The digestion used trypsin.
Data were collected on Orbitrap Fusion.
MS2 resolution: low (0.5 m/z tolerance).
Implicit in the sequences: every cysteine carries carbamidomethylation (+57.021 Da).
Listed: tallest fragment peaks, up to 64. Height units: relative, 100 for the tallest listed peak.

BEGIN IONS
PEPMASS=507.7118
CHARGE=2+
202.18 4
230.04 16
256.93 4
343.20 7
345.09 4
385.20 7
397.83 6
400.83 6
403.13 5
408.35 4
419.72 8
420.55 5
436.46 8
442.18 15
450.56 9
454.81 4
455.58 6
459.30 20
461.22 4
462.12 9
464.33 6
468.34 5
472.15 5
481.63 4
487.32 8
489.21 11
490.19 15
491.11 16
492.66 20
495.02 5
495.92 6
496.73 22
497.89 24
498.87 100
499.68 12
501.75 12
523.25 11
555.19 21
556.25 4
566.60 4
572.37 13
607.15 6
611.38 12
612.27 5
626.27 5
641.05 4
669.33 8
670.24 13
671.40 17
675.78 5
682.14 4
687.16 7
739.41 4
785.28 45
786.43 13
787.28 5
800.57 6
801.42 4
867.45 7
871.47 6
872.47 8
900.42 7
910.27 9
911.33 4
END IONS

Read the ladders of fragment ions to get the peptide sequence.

With a charge of 2+, the precursor at m/z 507.7118 amounts to 1013.409 Da as a neutral molecule.

y series (read from the C-terminus; start 19.018, water plus a proton):
y ion 523.25: +504.23 = residues left unassigned
y ion 670.24: +146.99 = F
y ion 785.28: +115.04 = D
y ion 900.42: +115.14 = D
From the last y ion to the intact peptide (MH+): 114.00 = N

We read the b series from the N-terminus, starting from a proton (1.007):
b2 230.04: +229.03 = tentatively D + N, or K/Q + T, order unknown
b3 345.09: +115.05 = D
b5 607.15: +262.06 = tentatively D + F, or D + M(+15.99), or M + M, or V + Y, order unknown
From the last b ion to the whole peptide (MH+ - H2O): 389.26 = residues left unassigned

The complement of y 523.25 lies 114.98 from b 607.15: D

Together the steps give NDDFD{389.26}, with each open stretch written as its mass.

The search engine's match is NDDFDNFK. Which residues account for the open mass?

The gap of 389.26 is NFK, calculated 389.206.
The whole peptide comes to 1013.409 Da, against 1013.409 measured.

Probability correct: 99%
Fragment annotation:
y4 523.25
y5 670.24
y6 785.28
y7 900.42
y7^2 450.56
b2 230.04
b3 345.09
b5 607.15
a2 202.18
p-H2O^2 498.87
y6+i 786.43